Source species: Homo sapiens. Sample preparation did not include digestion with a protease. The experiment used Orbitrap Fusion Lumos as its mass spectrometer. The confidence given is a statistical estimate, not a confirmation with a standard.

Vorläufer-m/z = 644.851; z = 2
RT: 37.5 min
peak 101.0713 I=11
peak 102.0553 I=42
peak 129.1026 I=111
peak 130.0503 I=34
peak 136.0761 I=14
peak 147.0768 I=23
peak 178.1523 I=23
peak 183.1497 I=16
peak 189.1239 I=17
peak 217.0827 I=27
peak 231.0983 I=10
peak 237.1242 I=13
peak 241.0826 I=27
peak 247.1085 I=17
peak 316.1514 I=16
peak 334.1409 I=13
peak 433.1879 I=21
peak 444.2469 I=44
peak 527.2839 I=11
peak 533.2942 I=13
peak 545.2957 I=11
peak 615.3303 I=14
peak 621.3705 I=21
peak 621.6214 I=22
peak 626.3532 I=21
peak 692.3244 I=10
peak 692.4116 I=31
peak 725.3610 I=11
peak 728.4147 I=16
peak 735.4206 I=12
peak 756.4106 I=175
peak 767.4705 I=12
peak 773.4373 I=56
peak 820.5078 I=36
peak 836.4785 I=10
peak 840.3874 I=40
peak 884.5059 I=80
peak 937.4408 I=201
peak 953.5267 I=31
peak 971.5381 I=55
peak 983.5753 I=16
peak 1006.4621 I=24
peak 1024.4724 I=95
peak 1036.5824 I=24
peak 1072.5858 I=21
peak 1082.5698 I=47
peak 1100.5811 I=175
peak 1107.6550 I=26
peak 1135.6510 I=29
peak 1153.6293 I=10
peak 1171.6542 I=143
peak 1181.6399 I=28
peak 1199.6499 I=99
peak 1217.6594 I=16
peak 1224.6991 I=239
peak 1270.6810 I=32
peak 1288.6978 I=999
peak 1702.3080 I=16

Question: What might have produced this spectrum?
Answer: {"REM(ox)PLLKSEVA": "confident"}

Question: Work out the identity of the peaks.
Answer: y(2) (189.12), y(5) (533.29), b(3) (433.19), b(6) (756.41), b(7) (884.51), b(8) (971.54), b(9) (1100.58), b(10) (1199.65), b(6)-CH4SO (692.41), b(7)-CH4SO (820.51), b(8)-H2O (953.53), b(9)-CH4SO (1036.58), b(9)-H2O (1082.57), b(10)-CH4SO (1135.65), b(10)-H2O (1181.64), a(6) (728.41), a(9) (1072.59), a(10) (1171.65), prec (1288.70), internal SEV (316.15), internal KSEV (444.25), imm(E) (102.06)

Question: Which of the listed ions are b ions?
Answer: b3, b6, b7, b8, b9 and b10.

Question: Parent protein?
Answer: Exosome complex component 10 (EXOSC10, Q01780), residues 577 to 587.

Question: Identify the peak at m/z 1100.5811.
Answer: The annotation at m/z 1100.5811 is b(9), which stands for the first 9 residues (REMPLLKSE), charge 1+.